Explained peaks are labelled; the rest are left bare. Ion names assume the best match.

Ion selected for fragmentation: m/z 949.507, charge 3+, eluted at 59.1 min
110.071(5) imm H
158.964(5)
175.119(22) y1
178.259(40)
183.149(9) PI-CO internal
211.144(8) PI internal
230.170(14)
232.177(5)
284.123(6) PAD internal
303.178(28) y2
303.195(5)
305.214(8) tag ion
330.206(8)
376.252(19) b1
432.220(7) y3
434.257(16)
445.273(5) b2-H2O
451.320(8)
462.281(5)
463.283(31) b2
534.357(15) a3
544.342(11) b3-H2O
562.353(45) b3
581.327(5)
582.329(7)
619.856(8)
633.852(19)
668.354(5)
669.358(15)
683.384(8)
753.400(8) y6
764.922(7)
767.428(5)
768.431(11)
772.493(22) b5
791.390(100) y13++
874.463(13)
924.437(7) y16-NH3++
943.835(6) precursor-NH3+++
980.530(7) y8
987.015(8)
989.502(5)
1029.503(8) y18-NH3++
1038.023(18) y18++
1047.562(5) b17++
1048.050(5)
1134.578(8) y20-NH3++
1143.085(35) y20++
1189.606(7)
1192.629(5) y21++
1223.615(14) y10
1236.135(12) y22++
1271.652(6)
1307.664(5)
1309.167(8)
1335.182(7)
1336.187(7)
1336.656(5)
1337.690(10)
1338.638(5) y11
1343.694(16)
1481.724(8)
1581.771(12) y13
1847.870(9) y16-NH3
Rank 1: (+304.21)-ASVPIPIPADSRDNELNHAIEQR - 0.99
PTMs: a TMTpro tag on the N-terminus
Elemental formula: C116[13C]7H201N35[15N]2O40
Explained intensity: 62%
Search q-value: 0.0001
Protein match: Myopalladin (Mypn, Q5DTJ9)
Species: Mus musculus
Neutral mass: 2845.499 Da
Residues whose order the peaks leave open: P4-I5, P6-D10, S11-R12, N14-E15, L16-N17, H18-I20

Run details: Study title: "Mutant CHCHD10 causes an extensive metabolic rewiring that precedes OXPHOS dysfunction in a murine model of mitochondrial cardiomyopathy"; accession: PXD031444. Sample from Mus musculus. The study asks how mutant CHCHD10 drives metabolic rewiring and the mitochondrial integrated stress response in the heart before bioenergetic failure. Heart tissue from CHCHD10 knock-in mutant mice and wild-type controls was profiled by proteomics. Sample conditions: material: heart. Protease: trypsin. Instrument: Orbitrap Fusion Lumos; fragmentation: HCD.